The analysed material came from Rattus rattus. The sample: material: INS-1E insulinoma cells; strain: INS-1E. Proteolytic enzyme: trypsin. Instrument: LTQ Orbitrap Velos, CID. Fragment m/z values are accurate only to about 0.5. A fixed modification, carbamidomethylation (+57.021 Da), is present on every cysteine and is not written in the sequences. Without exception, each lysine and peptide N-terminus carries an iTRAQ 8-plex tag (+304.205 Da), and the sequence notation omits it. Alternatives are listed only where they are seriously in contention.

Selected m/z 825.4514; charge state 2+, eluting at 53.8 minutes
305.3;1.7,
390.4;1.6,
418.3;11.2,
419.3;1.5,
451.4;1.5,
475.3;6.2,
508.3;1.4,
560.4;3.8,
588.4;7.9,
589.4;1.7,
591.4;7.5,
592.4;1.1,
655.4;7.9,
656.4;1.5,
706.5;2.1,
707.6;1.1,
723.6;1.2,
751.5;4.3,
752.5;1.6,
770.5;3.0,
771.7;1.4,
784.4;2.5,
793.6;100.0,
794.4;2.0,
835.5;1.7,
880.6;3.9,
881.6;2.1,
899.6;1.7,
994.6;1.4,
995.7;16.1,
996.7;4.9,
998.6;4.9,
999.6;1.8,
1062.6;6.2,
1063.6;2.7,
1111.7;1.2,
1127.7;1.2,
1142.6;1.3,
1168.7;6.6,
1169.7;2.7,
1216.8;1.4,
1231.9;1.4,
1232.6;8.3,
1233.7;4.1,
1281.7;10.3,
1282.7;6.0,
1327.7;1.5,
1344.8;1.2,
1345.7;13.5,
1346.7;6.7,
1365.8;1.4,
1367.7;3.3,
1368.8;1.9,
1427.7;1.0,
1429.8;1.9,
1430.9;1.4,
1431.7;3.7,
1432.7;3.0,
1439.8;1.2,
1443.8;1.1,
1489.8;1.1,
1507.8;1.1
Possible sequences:
1. LGIYEDM[+15.9949]GK	99%
Mods: oxidation on M7
Formula: C59[13C]14H120N16[15N]2O22S
Intensity explained: 32%
Cleavages seen: 8 of 8
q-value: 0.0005
Observed mass: 1648.888 Da
Order not shown by the fragments: none
Peak annotations: 418.3 b1+, 419.3 b1+ M+1, 451.4 y1+, 475.3 b2+, 560.4 a3+, 588.4 b3+, 589.4 b3+ M+1, 655.4 y3+, 656.4 y3+ M+1, 751.5 b4+, 752.5 b4+ M+1, 770.5 y4+, 771.7 y4+ M+1, 880.6 b5+, 995.7 b6+, 996.7 b6+ M+1, 1062.6 y6+, 1063.6 y6+ M+1, 1142.6 b7+, 1232.6 y8+, 1233.7 y8+ M+1